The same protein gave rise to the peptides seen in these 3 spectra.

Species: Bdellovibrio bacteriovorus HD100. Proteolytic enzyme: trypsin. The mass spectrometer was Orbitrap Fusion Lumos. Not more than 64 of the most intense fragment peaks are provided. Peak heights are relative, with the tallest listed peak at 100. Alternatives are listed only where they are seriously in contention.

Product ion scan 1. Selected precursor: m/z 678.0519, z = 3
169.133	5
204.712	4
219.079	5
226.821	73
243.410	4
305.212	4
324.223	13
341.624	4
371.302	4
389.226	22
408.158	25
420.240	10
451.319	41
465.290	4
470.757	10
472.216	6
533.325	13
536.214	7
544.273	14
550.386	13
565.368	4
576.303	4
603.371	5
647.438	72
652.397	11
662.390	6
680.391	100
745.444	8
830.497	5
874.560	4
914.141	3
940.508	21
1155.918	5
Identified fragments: 451.319 = y1 +K[+304.2071], 550.386 = y2 +V, 647.438 = y3 +P, 324.223 = y3²⁺, 874.560 = y6 +GAV, 420.240 = b1 +[+304.2071]-D, 533.325 = b2 +L, 680.391 = b3 +F, 940.508 = b5 +PY, 652.397 = a3, 219.079 = internal-M[+15.9949]A, 408.158 = internal-PYM[+15.9949], 536.214 = internal-PYM[+15.9949]AG, 305.212 = tag ion
Interpretation: [+304.2071]-DLFPYM[+15.9949]AGAVPVK[+304.2071], 99%

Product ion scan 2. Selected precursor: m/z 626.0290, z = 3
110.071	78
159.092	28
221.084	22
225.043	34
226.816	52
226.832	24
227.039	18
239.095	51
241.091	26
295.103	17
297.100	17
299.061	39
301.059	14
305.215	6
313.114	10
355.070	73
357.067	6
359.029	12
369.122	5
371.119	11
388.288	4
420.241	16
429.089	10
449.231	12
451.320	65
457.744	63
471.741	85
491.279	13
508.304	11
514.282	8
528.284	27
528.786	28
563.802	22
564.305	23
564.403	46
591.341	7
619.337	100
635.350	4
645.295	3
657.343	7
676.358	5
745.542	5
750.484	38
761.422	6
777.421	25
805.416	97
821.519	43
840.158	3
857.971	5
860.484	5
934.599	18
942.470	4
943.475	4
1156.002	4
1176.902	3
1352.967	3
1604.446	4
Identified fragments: 451.320 = y1 +K[+304.2071], 564.403 = y2 +L, 750.484 = y3 +W, 821.519 = y4 +A, 934.599 = y5 +L, 420.241 = b1 +[+304.2071]-D, 491.279 = b2 +A, 619.337 = b3 +Q, 805.416 = b4 +W, 942.470 = b5 +H, 471.741 = b5²⁺, 528.284 = b6²⁺ +L, 563.802 = b7²⁺ +A, 591.341 = a3, 777.421 = a4, 110.071 = Imm-H, 159.092 = Imm-W, 305.215 = tag ion, 528.786 = b6²⁺ isotope, 564.305 = b7²⁺ isotope
Interpretation: [+304.2071]-DAQWHLAWLK[+304.2071], 99%

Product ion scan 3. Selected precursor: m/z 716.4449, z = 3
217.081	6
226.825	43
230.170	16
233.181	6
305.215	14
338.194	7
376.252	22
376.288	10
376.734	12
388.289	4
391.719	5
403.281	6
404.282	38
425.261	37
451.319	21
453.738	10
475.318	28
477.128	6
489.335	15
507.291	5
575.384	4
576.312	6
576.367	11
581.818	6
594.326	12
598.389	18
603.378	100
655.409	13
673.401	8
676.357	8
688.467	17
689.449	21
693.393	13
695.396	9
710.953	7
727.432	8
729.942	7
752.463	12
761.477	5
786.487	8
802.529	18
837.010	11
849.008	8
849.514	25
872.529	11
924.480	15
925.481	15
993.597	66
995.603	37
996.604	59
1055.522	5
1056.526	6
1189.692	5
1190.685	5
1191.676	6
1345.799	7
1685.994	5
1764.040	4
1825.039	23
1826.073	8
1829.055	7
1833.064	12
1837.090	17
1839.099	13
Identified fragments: 451.319 = y1 +K[+304.2071], 598.389 = y2 +F, 727.432 = y3 +E, 1345.799 = y6 +GEK[+304.2071], 673.401 = y6²⁺, 729.942 = y7²⁺ +L, 786.487 = y8²⁺ +L, 837.010 = y9²⁺ +T, 872.529 = y10²⁺ +A, 404.282 = b1 +[+304.2071]-V, 475.318 = b2 +A, 576.367 = b3 +T, 689.449 = b4 +L, 802.529 = b5 +L, 710.953 = b8²⁺ +GEK[+304.2071], 849.008 = b10²⁺ +EF, 376.288 = a1, 305.215 = tag ion
Interpretation: [+304.2071]-VATLLGEK[+304.2071]EFK[+304.2071], 99%
Probably mixed in: [+304.2071]-MASVSSGMQLPPGFK[+304.2071] (3+, m/z 715.73): 507.291 = b2, 594.326 = b3, 655.409 = y3, 693.393 = b4, 752.463 = y4, 849.514 = y5, 924.480 = b7, 1055.522 = b8

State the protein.
Soluble lytic murein transglycosylase (Bd2711, Q6MJQ8).

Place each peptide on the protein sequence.
DAQWHLAWLK (339-348), VATLLGEKEFK (664-674), DLFPYMAGAVPVK (764-776).

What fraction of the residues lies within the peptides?
Sequence coverage: 34/790 residues, 4%.